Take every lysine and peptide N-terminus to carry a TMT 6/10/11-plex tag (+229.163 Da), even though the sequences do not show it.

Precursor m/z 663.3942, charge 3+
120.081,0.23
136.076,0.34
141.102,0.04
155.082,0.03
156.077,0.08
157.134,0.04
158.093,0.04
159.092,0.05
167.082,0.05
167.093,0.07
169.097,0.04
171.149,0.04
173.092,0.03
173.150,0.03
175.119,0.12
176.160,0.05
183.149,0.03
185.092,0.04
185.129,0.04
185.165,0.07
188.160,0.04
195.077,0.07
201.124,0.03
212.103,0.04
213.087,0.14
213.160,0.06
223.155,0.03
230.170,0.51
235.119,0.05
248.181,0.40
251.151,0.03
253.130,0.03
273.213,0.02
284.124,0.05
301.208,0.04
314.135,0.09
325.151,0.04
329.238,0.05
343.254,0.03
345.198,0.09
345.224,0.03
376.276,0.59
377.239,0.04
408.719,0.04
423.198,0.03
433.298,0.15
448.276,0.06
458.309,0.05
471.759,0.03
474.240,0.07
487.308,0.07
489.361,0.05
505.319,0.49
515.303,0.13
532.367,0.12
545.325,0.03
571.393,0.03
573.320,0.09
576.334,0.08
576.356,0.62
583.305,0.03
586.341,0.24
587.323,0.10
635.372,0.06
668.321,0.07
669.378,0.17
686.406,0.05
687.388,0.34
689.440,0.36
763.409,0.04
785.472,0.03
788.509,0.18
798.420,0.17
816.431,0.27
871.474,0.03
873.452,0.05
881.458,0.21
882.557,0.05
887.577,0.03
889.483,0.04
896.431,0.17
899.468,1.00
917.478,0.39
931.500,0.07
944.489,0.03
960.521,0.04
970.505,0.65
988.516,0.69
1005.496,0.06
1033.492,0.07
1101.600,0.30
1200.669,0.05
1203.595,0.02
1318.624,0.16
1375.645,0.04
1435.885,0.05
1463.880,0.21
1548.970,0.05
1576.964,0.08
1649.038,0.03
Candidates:
1) VGEATETALIVLGEK [65%]
2) VGEATETALVILGEK [30%]
The peaks leave doubt about the order of one residue pair.
Measured neutral mass: 1987.161 Da
Explained peaks for the leading candidate: 899.468: b7-H2O+, 988.516: b8+, 970.505: b8-H2O+, 376.276: y1+, 230.170: whole tag, 505.319: y2+, 917.478: b7+, 687.388: b5+, 1101.600: b9+, 816.431: b6+, 586.341: b4+, 669.378: b5-H2O+, 798.420: b6-H2O+, 515.303: b3+, 487.308: a3+, 185.165: int IV-CO, 213.160: int IV, 329.238: b1+, 157.134: int AL-CO, 960.521: a8+, 889.483: a7+, 185.129: int AL, 887.577: y6+, 173.092: int AT, 155.082: int AT-H2O

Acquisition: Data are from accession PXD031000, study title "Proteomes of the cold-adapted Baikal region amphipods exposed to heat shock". Experimental condition: organism: Eulimnogammarus cyaneus; material: whole body; mixed conditions: heat shock (24.6 °C, 24 h), control 6 °C before and after exposition, pooled reference. Proteins were cut into peptides with trypsin. Recorded on Q Exactive. Multiply charged fragments may be listed at their singly charged m/z, since the data were charge-deconvoluted.